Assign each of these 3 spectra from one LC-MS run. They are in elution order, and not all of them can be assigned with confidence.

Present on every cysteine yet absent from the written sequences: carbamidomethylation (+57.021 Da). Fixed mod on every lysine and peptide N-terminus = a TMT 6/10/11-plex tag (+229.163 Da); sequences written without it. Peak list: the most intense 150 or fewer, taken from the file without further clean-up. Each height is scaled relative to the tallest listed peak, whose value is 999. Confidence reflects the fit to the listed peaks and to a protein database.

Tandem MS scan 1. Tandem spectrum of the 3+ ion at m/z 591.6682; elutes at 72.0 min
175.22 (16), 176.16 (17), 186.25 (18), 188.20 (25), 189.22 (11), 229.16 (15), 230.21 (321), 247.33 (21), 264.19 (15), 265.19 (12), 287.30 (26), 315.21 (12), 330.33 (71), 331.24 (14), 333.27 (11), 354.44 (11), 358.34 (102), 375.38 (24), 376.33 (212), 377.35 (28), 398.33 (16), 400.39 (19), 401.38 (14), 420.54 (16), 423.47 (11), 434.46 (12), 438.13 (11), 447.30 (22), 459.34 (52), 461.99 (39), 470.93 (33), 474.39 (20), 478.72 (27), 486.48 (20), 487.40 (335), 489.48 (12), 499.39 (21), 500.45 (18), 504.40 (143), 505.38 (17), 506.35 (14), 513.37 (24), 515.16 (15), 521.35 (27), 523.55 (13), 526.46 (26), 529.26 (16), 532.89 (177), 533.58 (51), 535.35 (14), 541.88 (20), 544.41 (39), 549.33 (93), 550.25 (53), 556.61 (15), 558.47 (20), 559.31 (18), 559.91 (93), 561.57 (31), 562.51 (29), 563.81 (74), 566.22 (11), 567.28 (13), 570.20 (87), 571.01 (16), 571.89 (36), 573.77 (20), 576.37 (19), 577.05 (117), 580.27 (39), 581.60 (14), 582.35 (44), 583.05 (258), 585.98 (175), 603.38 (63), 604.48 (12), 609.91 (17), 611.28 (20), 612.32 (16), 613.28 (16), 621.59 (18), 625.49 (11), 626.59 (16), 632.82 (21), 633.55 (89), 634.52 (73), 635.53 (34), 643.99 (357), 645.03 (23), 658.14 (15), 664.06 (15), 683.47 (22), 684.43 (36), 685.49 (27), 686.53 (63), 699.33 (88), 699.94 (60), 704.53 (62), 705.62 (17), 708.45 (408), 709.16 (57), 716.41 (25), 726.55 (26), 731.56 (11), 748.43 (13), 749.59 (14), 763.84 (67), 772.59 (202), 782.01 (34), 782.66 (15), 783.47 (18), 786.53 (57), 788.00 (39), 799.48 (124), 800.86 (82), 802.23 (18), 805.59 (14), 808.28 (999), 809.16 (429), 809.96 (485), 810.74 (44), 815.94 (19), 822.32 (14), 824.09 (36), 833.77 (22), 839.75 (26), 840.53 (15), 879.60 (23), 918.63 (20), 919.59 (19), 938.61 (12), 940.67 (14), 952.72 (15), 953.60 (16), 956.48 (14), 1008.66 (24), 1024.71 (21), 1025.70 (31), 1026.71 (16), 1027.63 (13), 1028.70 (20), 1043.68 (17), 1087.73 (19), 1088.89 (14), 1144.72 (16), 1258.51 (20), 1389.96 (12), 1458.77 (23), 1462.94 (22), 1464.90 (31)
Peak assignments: no ion series assigned
Call: unknown

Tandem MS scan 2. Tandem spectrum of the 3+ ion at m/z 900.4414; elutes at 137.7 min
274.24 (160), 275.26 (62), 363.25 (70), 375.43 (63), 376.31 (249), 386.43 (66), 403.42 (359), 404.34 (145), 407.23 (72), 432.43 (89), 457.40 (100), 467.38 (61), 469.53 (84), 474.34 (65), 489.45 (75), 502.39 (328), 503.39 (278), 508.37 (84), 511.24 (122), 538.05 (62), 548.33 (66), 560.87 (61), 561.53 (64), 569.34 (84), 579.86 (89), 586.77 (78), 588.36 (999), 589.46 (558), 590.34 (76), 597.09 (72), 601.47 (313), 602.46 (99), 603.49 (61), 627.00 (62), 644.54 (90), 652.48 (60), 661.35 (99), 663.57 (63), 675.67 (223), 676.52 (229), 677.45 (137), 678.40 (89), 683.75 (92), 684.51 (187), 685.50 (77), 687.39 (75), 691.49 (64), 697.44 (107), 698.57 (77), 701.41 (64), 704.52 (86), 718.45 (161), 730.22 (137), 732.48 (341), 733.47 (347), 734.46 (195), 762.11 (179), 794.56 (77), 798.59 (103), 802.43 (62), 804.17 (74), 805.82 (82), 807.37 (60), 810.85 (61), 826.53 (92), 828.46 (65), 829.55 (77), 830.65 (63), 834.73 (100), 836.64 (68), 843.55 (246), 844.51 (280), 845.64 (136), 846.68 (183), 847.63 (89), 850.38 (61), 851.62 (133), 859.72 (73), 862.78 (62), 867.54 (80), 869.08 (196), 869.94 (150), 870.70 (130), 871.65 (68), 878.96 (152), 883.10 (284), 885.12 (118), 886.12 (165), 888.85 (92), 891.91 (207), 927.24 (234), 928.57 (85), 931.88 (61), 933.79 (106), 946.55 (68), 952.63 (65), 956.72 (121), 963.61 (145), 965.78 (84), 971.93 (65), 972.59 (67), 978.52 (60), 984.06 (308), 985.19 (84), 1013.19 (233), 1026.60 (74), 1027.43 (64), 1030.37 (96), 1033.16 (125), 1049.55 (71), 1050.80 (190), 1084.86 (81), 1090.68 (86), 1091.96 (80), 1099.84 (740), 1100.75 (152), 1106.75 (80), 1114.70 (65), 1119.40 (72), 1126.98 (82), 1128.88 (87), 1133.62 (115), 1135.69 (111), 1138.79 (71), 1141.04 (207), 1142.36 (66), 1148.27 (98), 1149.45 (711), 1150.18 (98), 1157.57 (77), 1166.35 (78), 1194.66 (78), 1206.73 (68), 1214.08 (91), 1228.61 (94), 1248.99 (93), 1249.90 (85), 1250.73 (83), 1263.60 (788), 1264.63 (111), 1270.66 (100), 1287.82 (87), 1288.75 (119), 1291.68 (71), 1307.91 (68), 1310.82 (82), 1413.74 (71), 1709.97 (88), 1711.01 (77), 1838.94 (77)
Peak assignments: 274.24 y2 +VR; 403.42 y3 +E; 502.39 y4 +V; 601.47 y5 +V; 843.55 y7 +NQ; 956.72 y8 +I; 1287.82 y11 +SDE; 644.54 y11(2+); 432.43 b2 +AM; 489.45 b3 +G; 588.36 b4 +V; 963.61 b7 +PM[+15.9949]M; 1133.62 b9 +GL; 807.37 b13(2+); 928.57 b15(2+) +EI; 1049.55 b17(2+) +NQ; 826.53 y7-17; 1270.66 y11-17; 697.44 b11-18(2+); 798.59 b13-18(2+); 602.46 y5 iso1
Call: AMGVPM[+15.9949]MGLDYSDEINQVVEVR with an M+1 precursor
Confidence in the match: tentative, 55%
Competing matches: AMGVPMM[+15.9949]GLDYSDEINQVVEVR with an M+1 precursor, tentative, 40%

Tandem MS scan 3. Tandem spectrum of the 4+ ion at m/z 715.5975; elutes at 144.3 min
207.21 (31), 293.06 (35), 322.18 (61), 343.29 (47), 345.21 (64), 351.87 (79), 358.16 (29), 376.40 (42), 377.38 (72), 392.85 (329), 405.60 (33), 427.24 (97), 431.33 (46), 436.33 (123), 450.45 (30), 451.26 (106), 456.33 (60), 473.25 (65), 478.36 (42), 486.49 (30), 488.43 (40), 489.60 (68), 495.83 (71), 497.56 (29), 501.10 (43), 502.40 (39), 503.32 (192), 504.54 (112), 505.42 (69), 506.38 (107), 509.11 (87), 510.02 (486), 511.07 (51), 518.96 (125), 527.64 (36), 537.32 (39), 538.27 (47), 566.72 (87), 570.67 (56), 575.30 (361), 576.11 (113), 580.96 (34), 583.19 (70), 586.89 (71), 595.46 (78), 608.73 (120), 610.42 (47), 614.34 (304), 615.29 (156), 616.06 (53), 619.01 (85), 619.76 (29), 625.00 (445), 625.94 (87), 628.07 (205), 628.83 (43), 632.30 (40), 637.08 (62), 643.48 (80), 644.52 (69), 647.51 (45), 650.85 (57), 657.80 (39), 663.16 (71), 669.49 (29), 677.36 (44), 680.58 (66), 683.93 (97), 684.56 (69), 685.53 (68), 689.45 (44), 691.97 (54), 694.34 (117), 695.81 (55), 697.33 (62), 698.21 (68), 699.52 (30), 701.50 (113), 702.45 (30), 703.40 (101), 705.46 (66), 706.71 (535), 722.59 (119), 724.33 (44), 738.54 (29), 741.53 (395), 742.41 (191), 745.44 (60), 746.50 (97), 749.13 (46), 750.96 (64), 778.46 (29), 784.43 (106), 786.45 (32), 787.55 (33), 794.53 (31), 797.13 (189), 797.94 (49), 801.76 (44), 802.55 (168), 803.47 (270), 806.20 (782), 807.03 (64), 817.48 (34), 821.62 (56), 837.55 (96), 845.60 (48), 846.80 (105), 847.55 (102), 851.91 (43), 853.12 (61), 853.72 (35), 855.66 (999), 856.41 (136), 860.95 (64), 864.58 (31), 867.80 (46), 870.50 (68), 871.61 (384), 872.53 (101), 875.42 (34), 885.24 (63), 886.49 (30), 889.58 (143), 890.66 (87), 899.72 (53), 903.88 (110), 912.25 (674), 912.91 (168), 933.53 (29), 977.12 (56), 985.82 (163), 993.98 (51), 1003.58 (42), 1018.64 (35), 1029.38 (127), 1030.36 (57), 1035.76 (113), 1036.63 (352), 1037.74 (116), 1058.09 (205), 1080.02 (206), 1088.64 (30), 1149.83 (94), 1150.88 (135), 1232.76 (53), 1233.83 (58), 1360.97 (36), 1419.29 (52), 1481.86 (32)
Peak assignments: 322.18 y2 +FR; 451.26 y3 +E; 614.34 y4 +Y; 745.44 y5 +M; 628.07 y9(2+); 806.20 y12(2+) +EN[+0.9840]L; 855.66 y13(2+) +V; 912.25 y14(2+) +L; 608.73 y14(3+); 1029.38 y16(2+) +SF; 1080.02 y17(2+) +T; 343.29 b1 +L; 503.32 b2 +C; 701.50 b4 +PT; 802.55 b5 +T; 889.58 b6 +S; 1036.63 b7 +F; 518.96 b7(2+); 1149.83 b8 +L; 625.00 b9(2+) +V; 803.47 b12(2+) +EN[+0.9840]L; 1058.09 b16(2+); 784.43 b5-18; 871.61 b6-18; 1018.64 b7-18; 615.29 y4 iso1; 702.45 b4 iso1; 872.53 b6-18 iso1; 890.66 b6 iso1; 1037.74 b7 iso1
Call: LCPTTSFLVEN[+0.9840]LDEHQMYEFR
Confidence in the match: leaning, 80%
Competing matches: LCPTTSFLVENLDEHQMYEFR with an M+1 precursor, doubtful, 5%

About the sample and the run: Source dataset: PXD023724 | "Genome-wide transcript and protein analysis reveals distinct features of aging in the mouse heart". Origin (species): Mus musculus. Whole hearts lysed in SDS buffer, reduced/alkylated, methanol/chloroform precipitated, Lys-C/trypsin digested, TMT 10-plex labelled, basic reversed-phase fractionated into 24 fractions, LC-MS/MS on Orbitrap Fusion. Digest: trypsin. Mass spectrometer Orbitrap Fusion, fragmentation CID. Fragments were measured at unit resolution, so match them within 0.5 m/z.